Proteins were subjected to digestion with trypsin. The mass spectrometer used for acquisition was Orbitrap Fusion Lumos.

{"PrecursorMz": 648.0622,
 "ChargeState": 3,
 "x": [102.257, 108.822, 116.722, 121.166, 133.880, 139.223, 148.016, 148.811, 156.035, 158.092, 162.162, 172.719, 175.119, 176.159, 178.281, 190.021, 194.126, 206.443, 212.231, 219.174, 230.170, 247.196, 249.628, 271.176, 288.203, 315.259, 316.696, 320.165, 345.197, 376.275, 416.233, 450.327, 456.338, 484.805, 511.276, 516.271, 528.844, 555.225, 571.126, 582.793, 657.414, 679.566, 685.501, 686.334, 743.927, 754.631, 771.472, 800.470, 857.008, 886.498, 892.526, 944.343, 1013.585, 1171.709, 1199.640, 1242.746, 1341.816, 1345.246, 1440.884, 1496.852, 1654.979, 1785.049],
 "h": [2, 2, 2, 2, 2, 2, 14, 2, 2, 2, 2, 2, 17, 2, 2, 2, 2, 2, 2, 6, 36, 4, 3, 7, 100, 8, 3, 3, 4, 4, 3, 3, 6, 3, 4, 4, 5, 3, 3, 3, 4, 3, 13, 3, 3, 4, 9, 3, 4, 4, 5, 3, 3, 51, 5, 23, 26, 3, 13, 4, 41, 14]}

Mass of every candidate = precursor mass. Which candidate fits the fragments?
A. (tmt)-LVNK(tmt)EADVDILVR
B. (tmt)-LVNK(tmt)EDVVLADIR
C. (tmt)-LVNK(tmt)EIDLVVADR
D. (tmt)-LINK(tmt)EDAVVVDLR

Candidate D. Matching the b and y ions to the spectrum gives 2 for A, 4 for B, 2 for C and 13 for D.

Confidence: 99%
Fragment assignments: y2+ (288.203) | b6+ (1171.709) | b11+ (1654.979) | intact tag (230.170) | b8+ (1341.816) | b7+ (1242.746) | y1+ (175.119) | b9+ (1440.884) | y7+ (771.472) | a1+ (315.259) | y2-NH3+ (271.176) | b2+ (456.338) | b5++ (528.844) | y8+ (886.498) | y12++ (800.470) | y11++ (743.927) | y1-NH3+ (158.092)